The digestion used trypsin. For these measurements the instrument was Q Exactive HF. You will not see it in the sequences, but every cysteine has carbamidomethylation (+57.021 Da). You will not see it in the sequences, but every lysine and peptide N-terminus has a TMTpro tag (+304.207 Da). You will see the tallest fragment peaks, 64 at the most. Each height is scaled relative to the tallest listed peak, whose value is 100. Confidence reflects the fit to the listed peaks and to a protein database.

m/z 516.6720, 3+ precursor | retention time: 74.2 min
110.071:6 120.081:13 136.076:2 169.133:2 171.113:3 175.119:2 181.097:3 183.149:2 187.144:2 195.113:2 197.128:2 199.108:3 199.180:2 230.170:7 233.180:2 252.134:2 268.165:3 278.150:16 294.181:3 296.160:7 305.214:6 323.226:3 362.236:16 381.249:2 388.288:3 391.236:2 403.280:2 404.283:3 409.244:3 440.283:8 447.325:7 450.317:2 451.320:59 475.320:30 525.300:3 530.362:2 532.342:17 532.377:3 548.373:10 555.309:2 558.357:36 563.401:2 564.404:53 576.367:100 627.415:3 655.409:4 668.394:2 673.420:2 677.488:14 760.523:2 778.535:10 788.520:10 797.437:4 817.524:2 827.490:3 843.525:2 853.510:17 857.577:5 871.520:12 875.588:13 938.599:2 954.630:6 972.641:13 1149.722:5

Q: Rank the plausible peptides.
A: GLTPPTILK
Estimated probability: 99%

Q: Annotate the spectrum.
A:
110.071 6 unassigned
120.081 13 unassigned
136.076 2 unassigned
169.133 2 unassigned
171.113 3 int(TP-CO)
175.119 2 unassigned
181.097 3 int(TP-H2O)
183.149 2 unassigned
187.144 2 unassigned
195.113 2 int(PP)
197.128 2 unassigned
199.108 3 int(TP)
199.180 2 unassigned
230.170 7 unassigned
233.180 2 unassigned
252.134 2 unassigned
268.165 3 unassigned
278.150 16 int(TPP-H2O)
294.181 3 unassigned
296.160 7 int(TPP)
305.214 6 intact tag
323.226 3 unassigned
362.236 16 b1
381.249 2 unassigned
388.288 3 unassigned
391.236 2 unassigned
403.280 2 unassigned
404.283 3 unassigned
409.244 3 int(LTPP)
440.283 8 unassigned
447.325 7 a2
450.317 2 unassigned
451.320 59 y1
475.320 30 b2
525.300 3 unassigned
530.362 2 unassigned
532.342 17 unassigned
532.377 3 unassigned
548.373 10 a3
555.309 2 unassigned
558.357 36 b3-H2O
563.401 2 unassigned
564.404 53 y2
576.367 100 b3
627.415 3 unassigned
655.409 4 b4-H2O
668.394 2 unassigned
673.420 2 b4
677.488 14 y3
760.523 2 y4-H2O
778.535 10 y4
788.520 10 unassigned
797.437 4 unassigned
817.524 2 unassigned
827.490 3 unassigned
843.525 2 a6
853.510 17 b6-H2O
857.577 5 y5-H2O
871.520 12 b6
875.588 13 y5
938.599 2 unassigned
954.630 6 y6-H2O
972.641 13 y6
1149.722 5 unassigned

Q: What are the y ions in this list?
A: y1, y2, y3, y4, y5 and y6.

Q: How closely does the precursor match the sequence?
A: The calculated m/z is 516.6721, so the error is -0.1 ppm.

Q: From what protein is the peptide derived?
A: SH3 and multiple ankyrin repeat domains protein 3 (Shank3, Q9JLU4), residues 1612 to 1620 (not unique: other genes encoding it, 1).

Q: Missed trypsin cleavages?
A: There are none.